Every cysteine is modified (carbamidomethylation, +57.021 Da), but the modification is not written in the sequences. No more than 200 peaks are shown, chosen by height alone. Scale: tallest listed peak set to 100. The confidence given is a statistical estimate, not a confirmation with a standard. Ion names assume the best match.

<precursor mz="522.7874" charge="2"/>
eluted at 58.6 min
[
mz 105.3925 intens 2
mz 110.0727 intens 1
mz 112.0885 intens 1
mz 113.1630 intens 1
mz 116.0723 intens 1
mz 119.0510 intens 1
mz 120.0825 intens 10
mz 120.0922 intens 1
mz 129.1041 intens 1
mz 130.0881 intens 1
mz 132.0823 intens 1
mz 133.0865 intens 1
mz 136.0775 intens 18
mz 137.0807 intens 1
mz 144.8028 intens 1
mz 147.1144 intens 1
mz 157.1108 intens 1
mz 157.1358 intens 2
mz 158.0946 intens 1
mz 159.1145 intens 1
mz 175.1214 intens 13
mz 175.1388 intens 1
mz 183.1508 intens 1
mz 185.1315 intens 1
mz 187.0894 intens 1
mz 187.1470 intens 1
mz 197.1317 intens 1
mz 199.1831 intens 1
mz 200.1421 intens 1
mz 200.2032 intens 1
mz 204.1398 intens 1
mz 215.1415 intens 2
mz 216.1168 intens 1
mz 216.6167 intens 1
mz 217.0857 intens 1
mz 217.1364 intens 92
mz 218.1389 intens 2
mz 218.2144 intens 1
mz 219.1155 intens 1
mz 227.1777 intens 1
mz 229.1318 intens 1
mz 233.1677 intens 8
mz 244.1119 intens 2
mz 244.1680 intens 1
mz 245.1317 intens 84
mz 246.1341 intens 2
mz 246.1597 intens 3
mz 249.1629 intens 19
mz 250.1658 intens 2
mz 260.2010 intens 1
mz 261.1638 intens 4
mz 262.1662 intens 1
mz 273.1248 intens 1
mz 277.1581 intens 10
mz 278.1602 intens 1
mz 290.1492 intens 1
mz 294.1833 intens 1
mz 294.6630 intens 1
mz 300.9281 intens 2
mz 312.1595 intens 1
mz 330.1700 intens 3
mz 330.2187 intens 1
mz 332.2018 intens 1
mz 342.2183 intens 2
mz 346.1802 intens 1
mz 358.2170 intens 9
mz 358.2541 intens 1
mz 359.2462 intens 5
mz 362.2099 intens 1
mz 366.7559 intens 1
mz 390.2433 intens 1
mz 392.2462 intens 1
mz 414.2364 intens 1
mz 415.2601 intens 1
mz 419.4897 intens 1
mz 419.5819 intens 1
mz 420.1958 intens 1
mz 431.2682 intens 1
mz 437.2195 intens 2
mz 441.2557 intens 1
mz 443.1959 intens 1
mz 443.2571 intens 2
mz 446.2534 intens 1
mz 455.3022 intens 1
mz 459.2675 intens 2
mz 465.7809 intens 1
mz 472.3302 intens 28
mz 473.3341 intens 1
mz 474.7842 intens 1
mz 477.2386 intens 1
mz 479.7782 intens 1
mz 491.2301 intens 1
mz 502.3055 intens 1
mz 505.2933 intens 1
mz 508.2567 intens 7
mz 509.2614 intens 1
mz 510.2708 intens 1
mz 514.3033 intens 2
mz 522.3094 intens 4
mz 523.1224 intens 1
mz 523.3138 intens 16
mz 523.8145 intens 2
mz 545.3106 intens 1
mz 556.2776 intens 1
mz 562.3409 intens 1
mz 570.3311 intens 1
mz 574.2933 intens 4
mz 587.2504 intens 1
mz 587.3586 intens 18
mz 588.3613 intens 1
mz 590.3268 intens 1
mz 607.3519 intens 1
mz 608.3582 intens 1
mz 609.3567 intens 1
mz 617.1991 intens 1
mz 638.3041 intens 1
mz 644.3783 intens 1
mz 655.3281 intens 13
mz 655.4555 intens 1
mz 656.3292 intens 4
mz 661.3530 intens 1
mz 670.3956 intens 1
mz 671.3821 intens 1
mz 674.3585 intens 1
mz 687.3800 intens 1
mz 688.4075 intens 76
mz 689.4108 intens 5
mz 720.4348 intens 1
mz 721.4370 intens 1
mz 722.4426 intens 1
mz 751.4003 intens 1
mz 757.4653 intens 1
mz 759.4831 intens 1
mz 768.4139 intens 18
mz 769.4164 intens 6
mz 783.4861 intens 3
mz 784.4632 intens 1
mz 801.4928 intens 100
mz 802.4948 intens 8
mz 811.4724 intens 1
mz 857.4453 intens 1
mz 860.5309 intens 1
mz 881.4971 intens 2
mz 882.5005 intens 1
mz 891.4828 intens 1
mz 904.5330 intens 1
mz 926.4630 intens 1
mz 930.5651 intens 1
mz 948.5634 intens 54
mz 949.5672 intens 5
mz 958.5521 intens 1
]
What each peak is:
mz,ion
249.1629,a2
136.0775,Y immonium
768.4139,y6
175.1214,y1
655.3281,y5
277.1581,b2
120.0825,F immonium
508.2567,y4
769.4164,y6 isotope
656.3292,y5 isotope
881.4971,y7
250.1658,a2 isotope
437.2195,y3
509.2614,y4 isotope
441.2557,y7(2+)
278.1602,b2 isotope
158.0946,y1-NH3
390.2433,b3
420.1958,y3-NH3
137.0807,Y immonium isotope
638.3041,y5-NH3
112.0885,R-NH3 immonium
882.5005,y7 isotope
157.1108,y1-H2O
491.2301,y4-NH3
273.1248,y2-NH3
290.1492,y2
ID: YLLFAFDR (very strong, 99%)
Mods: none | Elemental formula: C52H73N11O12 | Error: +15.5 ppm | Bonds covered: 7 of 7 | Organism: Carnobacterium maltaromaticum
Probable co-eluting peptide: PFITDILAR (2+, m/z 523.31): b2 245.1317, y2 246.1597, b3 358.2170, y3 359.2462, b4 459.2675, y4 472.3302, b5 574.2933, y5 587.3586, b6 687.3800, y6 688.4075, y7 801.4928, y8 948.5634

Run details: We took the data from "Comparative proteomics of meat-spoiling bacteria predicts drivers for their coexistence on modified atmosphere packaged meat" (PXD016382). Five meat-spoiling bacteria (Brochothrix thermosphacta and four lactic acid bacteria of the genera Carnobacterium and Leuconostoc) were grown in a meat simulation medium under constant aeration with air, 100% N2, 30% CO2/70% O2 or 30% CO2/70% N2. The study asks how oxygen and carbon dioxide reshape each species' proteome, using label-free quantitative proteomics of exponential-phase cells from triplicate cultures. Conditions of this sample: material: bacterial cells; medium: meat simulation medium; time: exponential growth phase. The digest was prepared with trypsin. The mass spectrometer used was Q Exactive HF-X, with HCD as the fragmentation method.